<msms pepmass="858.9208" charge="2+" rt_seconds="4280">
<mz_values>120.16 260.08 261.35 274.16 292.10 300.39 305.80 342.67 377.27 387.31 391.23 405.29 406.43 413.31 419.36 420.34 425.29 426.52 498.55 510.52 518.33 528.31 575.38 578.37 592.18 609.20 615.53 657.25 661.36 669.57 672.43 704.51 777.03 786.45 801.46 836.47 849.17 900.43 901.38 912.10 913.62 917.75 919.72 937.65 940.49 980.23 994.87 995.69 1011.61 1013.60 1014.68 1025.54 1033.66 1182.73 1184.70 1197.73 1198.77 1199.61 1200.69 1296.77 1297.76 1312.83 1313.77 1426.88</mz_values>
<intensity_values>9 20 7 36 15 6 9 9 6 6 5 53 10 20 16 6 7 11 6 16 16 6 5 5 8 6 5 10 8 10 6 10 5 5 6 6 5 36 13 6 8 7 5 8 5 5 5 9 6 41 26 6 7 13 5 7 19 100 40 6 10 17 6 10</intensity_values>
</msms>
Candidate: (+43.01)-TFLIWINEEDHTR - high
Modified residues: carbamylation on the N-terminus; Elemental formula: C77H113N21O24; Monoisotopic mass: 1715.8267 Da; Error: +0.2 ppm; Share of listed intensity explained: 61%; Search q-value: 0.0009; Source protein: Creatine kinase S-type, mitochondrial (CKMT2, P17540); Position in protein: 258-270; Protein's organism: Homo sapiens; Precursor neutral mass: 1715.827 Da
Matched peaks: immonium F at 120.16; b2-H2O at 274.16; b2 at 292.10; a3 at 377.27; b3-H2O at 387.31; b3 at 405.29; b3 M+1 at 406.43; y3 at 413.31; b4 at 518.33; y4 at 528.31; y5 at 657.25; b5 at 704.51; y6 at 786.45; y7 at 900.43; y7 M+1 at 901.38; b7-H2O at 913.62; y8 at 1013.60; y8 M+1 at 1014.68; y9-NH3 at 1182.73; y9 at 1199.61; y9 M+1 at 1200.69; y10 at 1312.83; y10 M+1 at 1313.77

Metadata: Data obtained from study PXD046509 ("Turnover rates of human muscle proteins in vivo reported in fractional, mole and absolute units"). The sample was sourced from Homo sapiens. Proteins were subjected to digestion with trypsin. Instrument used: Q Exactive HF. Fragmentation used: HCD. MS2 resolution: low (0.5 m/z tolerance).